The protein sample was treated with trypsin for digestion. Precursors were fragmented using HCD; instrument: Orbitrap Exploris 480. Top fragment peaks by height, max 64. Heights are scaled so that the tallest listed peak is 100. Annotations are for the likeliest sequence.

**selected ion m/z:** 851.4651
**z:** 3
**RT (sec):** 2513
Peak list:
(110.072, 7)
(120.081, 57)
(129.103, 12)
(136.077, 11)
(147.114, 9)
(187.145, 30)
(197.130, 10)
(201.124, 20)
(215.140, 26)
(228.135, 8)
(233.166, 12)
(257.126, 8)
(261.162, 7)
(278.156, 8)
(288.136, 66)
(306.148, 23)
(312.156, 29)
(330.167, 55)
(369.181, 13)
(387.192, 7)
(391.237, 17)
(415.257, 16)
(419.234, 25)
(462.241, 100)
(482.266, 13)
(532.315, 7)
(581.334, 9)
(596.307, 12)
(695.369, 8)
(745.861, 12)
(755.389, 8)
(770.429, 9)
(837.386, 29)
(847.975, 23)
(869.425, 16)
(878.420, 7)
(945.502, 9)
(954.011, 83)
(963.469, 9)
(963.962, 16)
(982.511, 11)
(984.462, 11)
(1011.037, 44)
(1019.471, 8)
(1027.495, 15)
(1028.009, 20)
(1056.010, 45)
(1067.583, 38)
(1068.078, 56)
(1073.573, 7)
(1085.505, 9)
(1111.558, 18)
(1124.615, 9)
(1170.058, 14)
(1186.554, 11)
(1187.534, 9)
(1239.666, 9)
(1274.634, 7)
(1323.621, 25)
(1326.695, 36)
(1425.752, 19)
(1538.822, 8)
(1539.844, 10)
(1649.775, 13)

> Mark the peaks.
m/z 755.389: y6
m/z 869.425: y7 +N
m/z 982.511: y8 +I
m/z 1111.558: y9 +E
m/z 1239.666: y10 +K
m/z 1326.695: y11 +S
m/z 1425.752: y12 +V
m/z 1538.822: y13 +L
m/z 847.975: y15++ +GV
m/z 954.011: y17++ +PD
m/z 1011.037: y18++ +N
m/z 1067.583: y19++ +I
m/z 306.148: b3 +GTF
m/z 419.234: b4 +I
m/z 532.315: b5 +I
m/z 945.502: y17-NH3++
m/z 288.136: b3-H2O
m/z 278.156: a3
m/z 391.237: a4
m/z 369.181: int PDGV
m/z 482.266: int PDGVL
m/z 581.334: int PDGVLV
m/z 120.081: imm F
m/z 136.077: imm Y
m/z 1068.078: y19++ iso1

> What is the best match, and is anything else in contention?
GTFIINPDGVLVSKEINFYNVGR (0.99)
Looks chimeric with: ITDIGGAAVEGFVHTTFPYDPSMK [z=3] - y1 147.114, b2 215.140, b3 330.167, y4 462.241, y7 837.386, y8 984.462, y9 1085.505, y10 1186.554, y11 1323.621